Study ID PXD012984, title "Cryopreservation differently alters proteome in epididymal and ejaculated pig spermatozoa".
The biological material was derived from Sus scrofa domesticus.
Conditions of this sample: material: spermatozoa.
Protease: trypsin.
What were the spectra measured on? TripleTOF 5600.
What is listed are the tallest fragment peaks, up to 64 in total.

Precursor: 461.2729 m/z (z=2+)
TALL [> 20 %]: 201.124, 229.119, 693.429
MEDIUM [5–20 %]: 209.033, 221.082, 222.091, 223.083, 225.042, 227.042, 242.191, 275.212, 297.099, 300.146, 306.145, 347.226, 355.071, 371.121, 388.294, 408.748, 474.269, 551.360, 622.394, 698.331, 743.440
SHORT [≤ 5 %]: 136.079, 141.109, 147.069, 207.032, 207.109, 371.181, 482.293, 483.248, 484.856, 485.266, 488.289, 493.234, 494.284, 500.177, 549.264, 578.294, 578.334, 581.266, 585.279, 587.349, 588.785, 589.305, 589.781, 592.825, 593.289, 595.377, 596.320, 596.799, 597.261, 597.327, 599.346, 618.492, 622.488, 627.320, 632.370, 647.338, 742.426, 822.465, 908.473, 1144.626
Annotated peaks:
y2+: 275.212
y3+: 388.294
y4+: 551.360
y5+: 622.394
y6+: 693.429
b2+: 229.119
b6+: 647.338
a2+: 201.124
int. AAY: 306.145
Proposed sequence: DIAAYIKK [0.99]
Modifications: none; Chemical formula: C43H72N10O12; Calculated mass: 920.5331 Da; Bonds covered: 5 of 7; Protein match: Dynein light chain (DYNLL2, A0A4X1SKB8); Location: 81-88; Organism: Sus scrofa; Precursor neutral mass: 920.531 Da; Residues the ladder does not order: D1-I2